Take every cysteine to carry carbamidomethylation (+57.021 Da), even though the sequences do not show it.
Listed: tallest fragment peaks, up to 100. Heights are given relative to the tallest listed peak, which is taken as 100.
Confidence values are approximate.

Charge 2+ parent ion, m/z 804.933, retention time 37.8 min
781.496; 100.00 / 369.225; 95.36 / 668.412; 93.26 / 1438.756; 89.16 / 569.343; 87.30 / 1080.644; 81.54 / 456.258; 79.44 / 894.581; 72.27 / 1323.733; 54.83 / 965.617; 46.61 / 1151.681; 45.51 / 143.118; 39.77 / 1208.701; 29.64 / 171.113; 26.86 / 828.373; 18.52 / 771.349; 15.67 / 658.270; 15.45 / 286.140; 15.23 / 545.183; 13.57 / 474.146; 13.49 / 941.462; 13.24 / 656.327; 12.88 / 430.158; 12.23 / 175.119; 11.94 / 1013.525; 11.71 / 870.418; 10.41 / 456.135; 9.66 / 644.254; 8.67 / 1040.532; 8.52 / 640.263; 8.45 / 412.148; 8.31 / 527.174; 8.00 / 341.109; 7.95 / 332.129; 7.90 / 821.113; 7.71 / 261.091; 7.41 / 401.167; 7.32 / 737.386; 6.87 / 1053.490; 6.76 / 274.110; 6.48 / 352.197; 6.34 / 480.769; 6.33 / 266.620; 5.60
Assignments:
143.118 → a2
171.113 → b2
175.119 → y1
286.140 → b3
352.197 → y3-NH3
369.225 → y3
401.167 → b4
456.258 → y4
569.343 → y5
644.254 → b7
668.412 → y6
781.496 → y7
828.373 → b9
894.581 → y8
941.462 → b10
965.617 → y9
1040.532 → b11
1080.644 → y10
1151.681 → y11
1208.701 → y12
1323.733 → y13
1438.756 → y14
Call: AVDN(+0.98)GADALLVLSPPR
Certainty: 99%
Elemental formula: C70H117N19O24; Calculated mass: 1607.8519 Da; Matched intensity: 84%; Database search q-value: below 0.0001; From protein: 4-hydroxy-tetrahydrodipicolinate synthase (dapA2, A0A0D8FVR2); Location: 117-132

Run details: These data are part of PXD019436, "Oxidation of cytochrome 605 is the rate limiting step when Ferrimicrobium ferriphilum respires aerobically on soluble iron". Sample source (organism): Ferrimicrobium acidiphilum DSM 19497. enzyme=trypsin. Instrument: Orbitrap Fusion, HCD.